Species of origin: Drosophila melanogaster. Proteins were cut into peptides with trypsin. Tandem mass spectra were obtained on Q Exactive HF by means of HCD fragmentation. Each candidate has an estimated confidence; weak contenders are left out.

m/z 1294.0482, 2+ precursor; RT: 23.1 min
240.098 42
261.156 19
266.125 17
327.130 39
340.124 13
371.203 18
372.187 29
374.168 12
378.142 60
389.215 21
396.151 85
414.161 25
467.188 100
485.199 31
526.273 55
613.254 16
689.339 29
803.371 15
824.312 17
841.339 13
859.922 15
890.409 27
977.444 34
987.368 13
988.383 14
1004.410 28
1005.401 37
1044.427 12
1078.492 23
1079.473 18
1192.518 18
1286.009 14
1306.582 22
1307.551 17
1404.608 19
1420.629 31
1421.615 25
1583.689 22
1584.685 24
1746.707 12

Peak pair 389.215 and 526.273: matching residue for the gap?
The difference is 137.058, which corresponds to histidine (H), residue mass 137.059.

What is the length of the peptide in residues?
Residue count: 22.

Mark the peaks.
261.16 [y2], 389.22 [y3], 526.27 [y4], 689.34 [y5], 803.37 [y6], 890.41 [y7], 977.44 [y8], 1078.49 [y9], 1192.52 [y10], 1306.58 [y11], 1420.63 [y12], 1583.69 [y13], 240.10 [b2], 327.13 [b3], 414.16 [b4], 485.20 [b5], 613.25 [b6], 841.34 [b8], 1004.41 [b9], 371.20 [y3-H2O], 372.19 [y3-NH3], 396.15 [b4-H2O], 467.19 [b5-H2O], 824.31 [b8-NH3], 987.37 [b9-NH3], 266.13 [HQ internal], 374.17 [QSSA internal], 1584.69 [y13 M+1]

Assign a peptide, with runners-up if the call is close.
* [Gln->pyro-Glu]-QQSSAQNNYYNNNTSSNYHQNK (prob. 99%)

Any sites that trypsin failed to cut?
Count: 0.

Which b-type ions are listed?
b2, b3, b4, b5, b6, b8 and b9.

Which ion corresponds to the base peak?
m/z 467.188 is b5-H2O: the first 5 residues (QQSSA), charge 1+ after loss of water.

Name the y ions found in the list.
y2, y3, y4, y5, y6, y7, y8, y9, y10, y11, y12 and y13.